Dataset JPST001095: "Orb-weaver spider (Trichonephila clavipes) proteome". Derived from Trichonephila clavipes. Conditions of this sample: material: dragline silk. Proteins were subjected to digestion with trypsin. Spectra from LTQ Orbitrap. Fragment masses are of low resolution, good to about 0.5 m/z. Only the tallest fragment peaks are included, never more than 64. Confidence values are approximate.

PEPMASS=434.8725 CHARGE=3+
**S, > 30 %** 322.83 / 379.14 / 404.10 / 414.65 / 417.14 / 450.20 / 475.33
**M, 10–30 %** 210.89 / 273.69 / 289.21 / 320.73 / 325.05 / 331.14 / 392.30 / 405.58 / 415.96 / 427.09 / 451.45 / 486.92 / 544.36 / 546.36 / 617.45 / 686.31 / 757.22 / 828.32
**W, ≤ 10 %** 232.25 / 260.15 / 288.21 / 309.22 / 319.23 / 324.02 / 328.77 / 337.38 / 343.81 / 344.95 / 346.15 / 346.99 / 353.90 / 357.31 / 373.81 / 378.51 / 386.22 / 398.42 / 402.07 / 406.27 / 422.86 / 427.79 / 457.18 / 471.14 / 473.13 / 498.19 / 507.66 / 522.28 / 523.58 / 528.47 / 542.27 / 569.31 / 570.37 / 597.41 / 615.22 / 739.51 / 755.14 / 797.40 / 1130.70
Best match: GSDAAAAAAAAADGGR
P(correct): 99%
Mods: none; Explained intensity: 63%; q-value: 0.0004; Neutral mass: 1301.596 Da; Order not shown by the fragments: G1-D3, G14-R16
Fragment ions: b11 2+ 414.65, y5 475.33, y4 404.10, b12 2+ 450.20, b10 2+ 379.14, y6 546.36, y10 2+ 415.96, y3 289.21, b11 828.32, b10 757.22, b9 686.31, b7 544.36, y7 617.45, b4 331.14, y12 2+ 486.92, y6 2+ 273.69, y8 2+ 344.95, y7 2+ 309.22, b8 615.22, b13 2+ 507.66, b9 2+ 343.81, b6 473.13, y5-H2O 457.18, b5 402.07, b3 260.15, y13 2+ 522.28, y4-H2O 386.22